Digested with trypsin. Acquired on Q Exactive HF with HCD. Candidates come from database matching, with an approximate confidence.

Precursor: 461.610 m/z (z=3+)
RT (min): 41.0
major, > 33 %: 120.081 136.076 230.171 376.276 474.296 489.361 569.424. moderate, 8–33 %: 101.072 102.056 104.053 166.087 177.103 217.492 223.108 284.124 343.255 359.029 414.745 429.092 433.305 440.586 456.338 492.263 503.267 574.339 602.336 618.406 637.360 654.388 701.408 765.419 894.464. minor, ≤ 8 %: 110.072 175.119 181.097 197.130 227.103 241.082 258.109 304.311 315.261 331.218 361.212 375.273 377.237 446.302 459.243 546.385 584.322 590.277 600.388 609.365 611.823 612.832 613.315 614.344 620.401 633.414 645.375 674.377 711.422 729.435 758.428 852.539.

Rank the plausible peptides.
[TMT6plex]-LMYQELK[TMT6plex] - 99%

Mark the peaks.
101.07 imm(Q), 102.06 imm(E), 104.05 imm(M), 136.08 imm(Y), 230.17 whole tag, 258.11 internal-QE, 315.26 a1, 343.26 b1, 376.28 y1, 446.30 a2, 474.30 b2, 489.36 y2, 600.39 y3-H2O, 609.37 a3, 618.41 y3, 637.36 b3, 729.44 y4-NH3, 765.42 b4, 894.46 b5

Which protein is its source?
5'-3' exonuclease PLD3 (Pld3, Q5FVH2), residues 5 to 11.

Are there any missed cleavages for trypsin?
No, none.

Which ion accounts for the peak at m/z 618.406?
The ion at m/z 618.406 is y3, corresponding to the last 3 residues (ELK), charge 1+.

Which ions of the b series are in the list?
b1, b2, b3, b4 and b5.